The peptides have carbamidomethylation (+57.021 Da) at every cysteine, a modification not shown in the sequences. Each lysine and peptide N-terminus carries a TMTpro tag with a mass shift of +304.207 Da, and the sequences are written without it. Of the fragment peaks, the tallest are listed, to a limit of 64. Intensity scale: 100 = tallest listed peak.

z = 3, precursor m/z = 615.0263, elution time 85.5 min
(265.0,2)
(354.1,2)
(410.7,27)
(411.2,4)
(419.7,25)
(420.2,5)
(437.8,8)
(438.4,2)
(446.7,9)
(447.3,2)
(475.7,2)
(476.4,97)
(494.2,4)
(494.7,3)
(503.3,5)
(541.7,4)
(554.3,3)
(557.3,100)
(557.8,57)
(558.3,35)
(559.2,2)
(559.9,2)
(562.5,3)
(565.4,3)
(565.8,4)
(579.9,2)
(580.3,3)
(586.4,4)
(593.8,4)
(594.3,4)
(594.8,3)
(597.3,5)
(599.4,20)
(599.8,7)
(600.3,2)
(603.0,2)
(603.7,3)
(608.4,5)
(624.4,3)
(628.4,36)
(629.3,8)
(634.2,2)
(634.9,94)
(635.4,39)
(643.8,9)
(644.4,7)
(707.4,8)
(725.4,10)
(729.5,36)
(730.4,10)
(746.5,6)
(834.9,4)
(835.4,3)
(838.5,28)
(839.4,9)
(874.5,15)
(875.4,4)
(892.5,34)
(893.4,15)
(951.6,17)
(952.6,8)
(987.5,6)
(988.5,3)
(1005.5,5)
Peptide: YGVTILYTAPTAIR (near certain, 99%)
Modifications: only the fixed ones
Formula: C80[13C]7H140N18[15N]2O23
Calculated monoisotopic mass: 1842.0576 Da
Mass error: -0.3 ppm
Explained intensity: 72%
Bonds covered: 7 of 13
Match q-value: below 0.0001
Neutral mass: 1842.057 Da
Residues whose order the peaks leave open: Y1-V3, P10-R14
Ions assigned:
b5++	419.7
y8++	446.7
b6++	476.4
y9++	503.3
y5	557.3
b7++	557.8
y10++	559.9
b8-H2O++	599.4
b3	624.4
y6	628.4
y6 isotope	629.3
b9-H2O++	634.9
b9++	643.8
b4-H2O	707.4
b4	725.4
y7	729.5
y7 isotope	730.4
b5	838.5
b5 isotope	839.4
y8	892.5
y8 isotope	893.4
b6	951.6
b6 isotope	952.6

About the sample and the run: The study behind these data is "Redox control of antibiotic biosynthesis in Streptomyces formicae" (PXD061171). Material from Streptomyces formicae was analysed. Recorded for this sample: material: whole-cell biomass; medium: SFM agar; time: 5 days growth. The enzyme used for digestion was trypsin. Instrument: Orbitrap Eclipse; fragmentation: CID. MS2 resolution: low (0.5 m/z tolerance).